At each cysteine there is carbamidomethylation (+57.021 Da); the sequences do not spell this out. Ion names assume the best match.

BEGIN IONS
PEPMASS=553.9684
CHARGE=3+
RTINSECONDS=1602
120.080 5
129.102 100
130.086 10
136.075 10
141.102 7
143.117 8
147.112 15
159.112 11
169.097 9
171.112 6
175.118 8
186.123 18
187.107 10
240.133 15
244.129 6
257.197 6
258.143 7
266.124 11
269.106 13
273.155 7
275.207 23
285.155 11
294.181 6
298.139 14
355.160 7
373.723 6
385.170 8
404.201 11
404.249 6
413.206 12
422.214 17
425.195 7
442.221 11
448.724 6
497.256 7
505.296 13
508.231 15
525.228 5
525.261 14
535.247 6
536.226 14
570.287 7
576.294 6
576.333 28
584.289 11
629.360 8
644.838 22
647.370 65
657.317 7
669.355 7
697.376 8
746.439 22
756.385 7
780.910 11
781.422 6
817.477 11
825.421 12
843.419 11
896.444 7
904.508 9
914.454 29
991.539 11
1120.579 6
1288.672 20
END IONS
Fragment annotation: y1 = 147.112 | y2 = 275.207 | y3 = 404.249 | y4 = 505.296 | y5 = 576.333 | y6 = 647.370 | y7 = 746.439 | y7++ = 373.723 | y8 = 817.477 | y9 = 904.508 | y10 = 991.539 | y11 = 1120.579 | y13 = 1288.672 | y13++ = 644.838 | y16++ = 780.910 | b2 = 187.107 | b3 = 244.129 | b7 = 669.355 | b8 = 756.385 | b9 = 843.419 | b9++ = 422.214 | b10 = 914.454 | y1-H2O = 129.102 | y1-NH3 = 130.086 | y2-H2O = 257.197 | y6-H2O = 629.360 | b2-H2O = 169.097 | b9-H2O++ = 413.206 | b10-H2O = 896.444 | b10-H2O++ = 448.724 | a2 = 159.112 | AV-CO internal = 143.117 | AV internal = 171.112 | GK internal = 186.123 | EK-H2O internal = 240.133 | EK internal = 258.143 | SGK internal = 273.155 | PAE internal = 298.139 | PAES internal = 385.170
Sequences that fit: {"VSGKPAESSAVAATEKK": "99%"}
Mods: none
Elemental formula: C70H122N20O26
Calculated mass: 1658.8839 Da
Share of listed intensity explained: 73%
Bonds covered: 15 of 16
Source protein: NADH dehydrogenase [ubiquinone] 1 alpha subcomplex subunit 7 (NDUFA7, O95182)
Location: 77-93
Taxon: Homo sapiens
Neutral mass: 1658.883 Da

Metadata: The analysed material came from Homo sapiens. Sample details: clinical group: histologically normal; time: fetal; material: heart; extract: basic reversed-phase peptide fractionation; method: basic reversed-phase fractionation, LTQ Orbitrap Elite; fraction: 29. The fragments were produced by HCD.